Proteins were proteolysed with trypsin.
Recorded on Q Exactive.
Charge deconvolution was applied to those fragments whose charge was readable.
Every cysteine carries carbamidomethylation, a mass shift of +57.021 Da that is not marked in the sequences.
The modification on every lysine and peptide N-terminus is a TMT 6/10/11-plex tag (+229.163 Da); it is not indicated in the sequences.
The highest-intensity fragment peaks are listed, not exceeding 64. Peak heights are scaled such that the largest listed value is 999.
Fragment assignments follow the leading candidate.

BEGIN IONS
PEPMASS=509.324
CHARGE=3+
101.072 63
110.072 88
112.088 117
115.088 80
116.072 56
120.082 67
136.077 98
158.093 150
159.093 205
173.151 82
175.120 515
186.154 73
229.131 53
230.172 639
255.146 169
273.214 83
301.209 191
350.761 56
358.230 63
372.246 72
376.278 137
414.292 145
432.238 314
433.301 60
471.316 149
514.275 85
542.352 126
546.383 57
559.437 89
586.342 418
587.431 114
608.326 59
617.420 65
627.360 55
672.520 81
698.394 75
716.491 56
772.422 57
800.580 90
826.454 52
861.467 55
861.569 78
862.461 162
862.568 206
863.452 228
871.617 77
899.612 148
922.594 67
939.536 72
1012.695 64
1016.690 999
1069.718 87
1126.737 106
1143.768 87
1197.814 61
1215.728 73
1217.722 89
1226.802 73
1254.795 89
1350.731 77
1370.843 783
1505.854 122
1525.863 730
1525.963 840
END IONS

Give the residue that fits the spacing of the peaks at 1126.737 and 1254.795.
The interval measures 128.058 and matches glutamine (Q), residue mass 128.059.

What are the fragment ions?
101.072  imm Q
112.088  imm R-17
158.093  y1-17
175.120  y1
229.131  y4(2+)
230.172  intact tag
255.146  y2-17
350.761  b2(2+)
514.275  y5
559.437  a1
587.431  b1
627.360  y6
672.520  a2
698.394  y7
800.580  a3
826.454  y8
871.617  a4
899.612  b4
939.536  y9
1012.695  b5
1069.718  b6
1126.737  b7
1226.802  a8
1254.795  b8
1525.963  parent

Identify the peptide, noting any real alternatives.
KLQALGGQPR (confidence 0.99)

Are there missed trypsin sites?
Number missed: 1, directly after K1.

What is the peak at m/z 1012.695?
The peak at m/z 1012.695 is assigned to b5, which represents the first 5 residues (KLQAL), charge 1+.

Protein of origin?
Ribose-5-phosphate isomerase A (rpiA, Q0K980), residues 150 to 159.